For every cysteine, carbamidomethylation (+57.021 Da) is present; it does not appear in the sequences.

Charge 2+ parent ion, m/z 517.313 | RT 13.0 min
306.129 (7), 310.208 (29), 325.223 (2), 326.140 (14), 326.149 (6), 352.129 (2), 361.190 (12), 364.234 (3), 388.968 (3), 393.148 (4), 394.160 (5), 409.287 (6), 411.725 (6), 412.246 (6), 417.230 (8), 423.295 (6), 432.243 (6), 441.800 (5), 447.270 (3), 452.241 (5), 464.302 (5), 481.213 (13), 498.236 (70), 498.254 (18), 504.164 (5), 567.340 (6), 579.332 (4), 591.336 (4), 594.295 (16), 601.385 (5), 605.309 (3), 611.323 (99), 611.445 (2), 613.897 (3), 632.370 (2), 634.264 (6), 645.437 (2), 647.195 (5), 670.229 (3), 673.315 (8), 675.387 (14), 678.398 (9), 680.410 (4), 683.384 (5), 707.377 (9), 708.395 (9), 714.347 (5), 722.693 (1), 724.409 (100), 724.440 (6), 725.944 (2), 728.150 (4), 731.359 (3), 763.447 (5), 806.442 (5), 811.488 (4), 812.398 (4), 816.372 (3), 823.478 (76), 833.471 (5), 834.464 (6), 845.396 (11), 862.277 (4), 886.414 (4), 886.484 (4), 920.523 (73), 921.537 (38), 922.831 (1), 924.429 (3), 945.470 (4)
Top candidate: LPVILHDAR
Probability: 99%
Mods: none
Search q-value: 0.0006
Protein: Receptor accessory protein 6 (Reep6, D3YTR1)
Position in protein: 192-200
Organism: Mus musculus
Fragment assignments:
361.190: y3
498.236: y4
611.323: y5
724.409: y6
823.478: y7
412.246: y7++
920.523: y8
310.208: b3
423.295: b4
481.213: y4-NH3
594.295: y5-NH3
707.377: y6-NH3
806.442: y7-NH3
364.234: int. ILH

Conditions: Sample organism: Mus musculus. Conditions of this sample: method: nanoLC-MS/MS, timsTOF Pro. The digesting enzyme was trypsin.